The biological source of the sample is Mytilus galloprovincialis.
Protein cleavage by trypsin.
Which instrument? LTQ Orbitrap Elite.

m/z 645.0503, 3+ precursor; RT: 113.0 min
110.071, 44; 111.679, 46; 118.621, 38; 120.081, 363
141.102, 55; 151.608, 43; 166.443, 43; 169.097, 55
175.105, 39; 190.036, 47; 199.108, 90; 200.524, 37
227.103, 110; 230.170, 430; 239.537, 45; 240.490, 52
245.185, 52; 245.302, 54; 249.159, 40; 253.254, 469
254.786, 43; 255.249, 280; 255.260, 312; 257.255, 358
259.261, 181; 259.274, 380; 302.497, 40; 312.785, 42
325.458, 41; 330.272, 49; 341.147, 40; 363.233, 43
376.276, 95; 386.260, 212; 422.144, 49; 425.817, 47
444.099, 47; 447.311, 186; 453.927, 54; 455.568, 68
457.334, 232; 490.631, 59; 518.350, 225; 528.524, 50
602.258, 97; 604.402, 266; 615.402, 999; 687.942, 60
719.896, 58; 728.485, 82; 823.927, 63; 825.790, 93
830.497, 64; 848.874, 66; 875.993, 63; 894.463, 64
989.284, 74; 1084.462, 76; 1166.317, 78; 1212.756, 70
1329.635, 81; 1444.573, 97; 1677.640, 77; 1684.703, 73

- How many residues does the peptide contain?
  Its length is 13 residues.

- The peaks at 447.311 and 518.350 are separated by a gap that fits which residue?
  Between the peaks lies a gap of 71.039, matching alanine (A), for which the residue mass is 71.037.

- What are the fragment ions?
  m/z 615.402: y4
m/z 230.170: intact tag
m/z 120.081: imm F
m/z 604.402: b3
m/z 457.334: b2
m/z 518.350: y3
m/z 447.311: y2
m/z 602.258: PENNF internal
m/z 376.276: y1
m/z 728.485: y5
m/z 830.497: b5
m/z 341.147: PEN internal

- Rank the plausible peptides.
  VK[+229.1629]FPENNFLPAAK[+229.1629] (0.99)

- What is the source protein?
  DnaJ homolog subfamily A member 1 (MGAL_10B072769, A0A8B6BTV6), residues 326 to 338.

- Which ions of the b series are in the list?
  b2, b3 and b5.

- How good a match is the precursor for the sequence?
  +2.7 ppm, based on a calculated m/z of 645.0486.